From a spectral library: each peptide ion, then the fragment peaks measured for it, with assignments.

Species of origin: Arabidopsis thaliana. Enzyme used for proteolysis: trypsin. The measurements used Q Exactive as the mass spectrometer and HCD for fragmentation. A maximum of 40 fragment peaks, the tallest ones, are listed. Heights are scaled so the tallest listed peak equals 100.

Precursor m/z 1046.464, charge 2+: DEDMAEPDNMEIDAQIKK
ion 201.087: 5 "internal-AE"
ion 245.077: 11 "b2+"
ion 247.075: 4 "internal-DM"
ion 275.207: 7 "y2+"
ion 318.111: 6 "internal-DMA"
ion 332.128: 4 "internal-MAE"
ion 342.091: 4 "b3-H2O+"
ion 360.103: 55 "b3+"
ion 386.121: 4
ion 388.291: 4 "y3+"
ion 415.146: 5
ion 447.154: 5 "internal-EDMA"
ion 486.182: 4
ion 491.144: 12 "b4+"
ion 516.350: 4 "y4+"
ion 544.173: 5 "b5-H2O+"
ion 560.179: 4
ion 562.181: 20 "b5+"
ion 587.217: 4 "internal-PDNME"
ion 587.386: 15 "y5+"
ion 615.226: 4
ion 691.222: 10 "b6+"
ion 701.357: 18 "y12++"
ion 702.425: 8
ion 703.417: 4
ion 756.869: 5 "y13-H2O++"
ion 815.324: 5
ion 815.496: 7 "y7+"
ion 944.540: 8 "y8+"
ion 1014.419: 4
ion 1075.583: 5 "y9+"
ion 1127.502: 4
ion 1189.622: 9 "y10+"
ion 1304.654: 4 "y11+"
ion 1383.695: 4 "y12-H2O+"
ion 1384.685: 7 "y12-NH3+"
ion 1401.704: 100 "y12+"
ion 1512.729: 5 "y13-H2O+"
ion 1530.747: 13 "y13+"
ion 1601.785: 11 "y14+"
Confidence: confident, 99%

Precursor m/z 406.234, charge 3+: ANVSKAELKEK
ion 86.097: 10 "immonium L/I"
ion 110.071: 17
ion 127.073: 36
ion 129.052: 93
ion 129.102: 62 "y1-H2O+"
ion 130.086: 7 "y1-NH3+"
ion 141.066: 17
ion 147.113: 12 "y1+"
ion 149.024: 16
ion 158.964: 7
ion 169.061: 12 "b2-NH3+"
ion 186.087: 26 "b2+"
ion 186.124: 15
ion 216.134: 9
ion 223.063: 12
ion 240.134: 7
ion 258.144: 6 "y2-H2O+"
ion 276.155: 6 "y2+"
ion 299.061: 6
ion 301.141: 100
ion 311.935: 31
ion 312.874: 9
ion 329.945: 10
ion 387.904: 7
ion 400.217: 7
ion 400.557: 7 "parent-NH3+++"
ion 404.250: 6 "y3+"
ion 414.177: 9
ion 423.258: 7 "y7++"
ion 457.765: 6 "y8-H2O++"
ion 466.774: 31 "y8++"
ion 516.308: 20 "y9++"
ion 517.331: 6 "y4+"
ion 564.816: 8 "y10-NH3++"
ion 573.330: 14 "y10++"
ion 578.815: 7
ion 646.373: 6 "y5+"
ion 717.414: 25 "y6+"
ion 845.505: 5 "y7+"
ion 932.540: 10 "y8+"
Confidence: confident, 99%

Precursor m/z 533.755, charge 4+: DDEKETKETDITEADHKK
ion 147.113: 23 "y1+"
ion 158.964: 21
ion 185.056: 45
ion 201.123: 19
ion 203.066: 38 "a2+"
ion 206.637: 28 "y3++"
ion 225.043: 23
ion 231.061: 49 "b2+"
ion 239.095: 60
ion 240.134: 28
ion 266.161: 24 "internal-HK"
ion 275.207: 20 "y2+"
ion 299.669: 19 "y5++"
ion 412.266: 40 "y3+"
ion 414.717: 24 "y7++"
ion 488.218: 19 "b8++"
ion 488.886: 20
ion 524.748: 21
ion 525.249: 23
ion 527.294: 32 "y4+"
ion 529.253: 36 "parent-H2O++++"
ion 529.503: 54 "parent-NH3++++"
ion 529.750: 49 "parent-NH3++++ iso1"
ion 538.742: 19 "b9++"
ion 587.238: 19
ion 587.750: 24
ion 596.254: 100 "b10++"
ion 598.329: 69 "y5+"
ion 617.237: 24 "b5+"
ion 634.810: 33 "y11-H2O++"
ion 638.797: 26
ion 643.805: 20
ion 644.309: 21
ion 652.796: 22 "b11++"
ion 682.318: 18
ion 709.361: 29 "y6-H2O+"
ion 718.284: 21 "b6+"
ion 727.372: 71 "y6+"
ion 810.412: 19 "y7-H2O+"
ion 828.420: 58 "y7+"
Confidence: confident, 99%